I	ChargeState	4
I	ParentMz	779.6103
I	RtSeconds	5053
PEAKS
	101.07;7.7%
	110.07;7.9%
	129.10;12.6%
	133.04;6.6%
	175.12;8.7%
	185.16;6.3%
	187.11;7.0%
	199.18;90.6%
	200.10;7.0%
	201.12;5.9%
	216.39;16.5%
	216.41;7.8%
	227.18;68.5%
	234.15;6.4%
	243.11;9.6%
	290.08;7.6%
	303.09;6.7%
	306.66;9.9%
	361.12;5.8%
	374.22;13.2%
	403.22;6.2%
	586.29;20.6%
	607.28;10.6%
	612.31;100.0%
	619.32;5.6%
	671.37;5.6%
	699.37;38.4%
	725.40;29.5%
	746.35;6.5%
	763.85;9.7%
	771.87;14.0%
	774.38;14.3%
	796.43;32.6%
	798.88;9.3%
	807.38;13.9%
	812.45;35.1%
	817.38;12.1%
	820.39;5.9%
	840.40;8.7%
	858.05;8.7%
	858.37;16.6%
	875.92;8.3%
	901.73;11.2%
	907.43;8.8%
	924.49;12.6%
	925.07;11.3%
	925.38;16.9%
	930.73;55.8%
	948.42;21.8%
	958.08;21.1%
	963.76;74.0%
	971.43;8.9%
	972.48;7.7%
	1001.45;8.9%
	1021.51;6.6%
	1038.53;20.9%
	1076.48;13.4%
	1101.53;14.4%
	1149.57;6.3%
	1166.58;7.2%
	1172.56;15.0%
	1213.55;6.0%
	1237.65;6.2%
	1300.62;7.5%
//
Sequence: LLVSMCQGNRDENQSINHQMAQEDAQR
Reliability: 90%
Molecular formula: C123H203N43O46S3
Calculated monoisotopic mass: 3114.4029 Da
Share of listed intensity explained: 39%
Bond coverage: 12 of 26
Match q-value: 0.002
Source protein: Annexin A7 (ANXA7, P20073)
Residues: 322-348
Measured neutral mass: 3114.412 Da
Peak identities: 101.07 immonium Q, 110.07 immonium H, 175.12 y1, 199.18 a2, 227.18 b2, 374.22 y3, 607.28 y10^2, 746.35 y6, 817.38 y7, 858.05 y22^3, 901.73 y23^3, 930.73 y24^3, 948.42 y8, 963.76 y25^3, 1001.45 y26^3, 1076.48 y9, 1213.55 y10

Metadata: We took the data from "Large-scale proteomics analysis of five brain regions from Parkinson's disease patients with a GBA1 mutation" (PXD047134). The sample was obtained from Homo sapiens. Sample conditions: material: brain tissue; clinical group: idiopathic Parkinson's disease. The protein sample was treated with trypsin for digestion. Note that the data were acquired on Q Exactive HF with HCD fragmentation.